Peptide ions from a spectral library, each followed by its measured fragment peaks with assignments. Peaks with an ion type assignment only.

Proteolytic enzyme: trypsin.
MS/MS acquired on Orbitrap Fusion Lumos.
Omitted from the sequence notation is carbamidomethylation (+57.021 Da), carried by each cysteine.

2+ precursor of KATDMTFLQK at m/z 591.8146
120.080 34 imm. F
129.102 100 y1-H2O
130.086 20 y1-NH3
147.112 38 y1
183.112 7 b2-NH3
200.139 11 b2
257.160 6 y2-H2O
258.145 16 y2-NH3
275.172 9 y2
310.177 7 y5-NH3^2
388.256 9 y3
582.809 9 prec-H2O^2
636.367 5 y5
648.312 5 b6
767.403 11 y6
777.365 7 b7-H2O
795.378 17 b7
882.441 6 y7
983.490 21 y8
1036.521 5 b9
1037.518 5 b9 isotope
1054.530 27 y9
Est. probability: 99%

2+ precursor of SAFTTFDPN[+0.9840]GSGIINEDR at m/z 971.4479
158.093 1 y1-NH3
159.076 4 b2
175.118 13 y1
185.091 8 int DP-CO
203.102 5 int TT
213.087 4 int DP
221.128 5 int FT-CO
231.112 6 int FT-H2O
249.122 8 int FT
263.102 2 int FD
288.133 3 b3-H2O
290.145 7 y2
306.145 8 b3
364.150 6 int TFD
389.181 6 b4-H2O
407.192 3 b4
419.188 2 y3
465.201 3 int TTFD
490.228 7 b5-H2O
516.204 2 y4-NH3
533.232 7 y4
586.782 2 y11^2
637.302 2 b6-H2O
646.313 8 y5
903.446 3 y8
943.451 3 y9-NH3
960.473 47 y9
1058.471 2 y10-NH3
1075.502 5 y10
1154.542 6 y11-H2O
1172.551 100 y11
1269.562 2 y12-H2O
1287.580 17 y12
1434.646 13 y13
1535.694 7 y14
Est. probability: 99%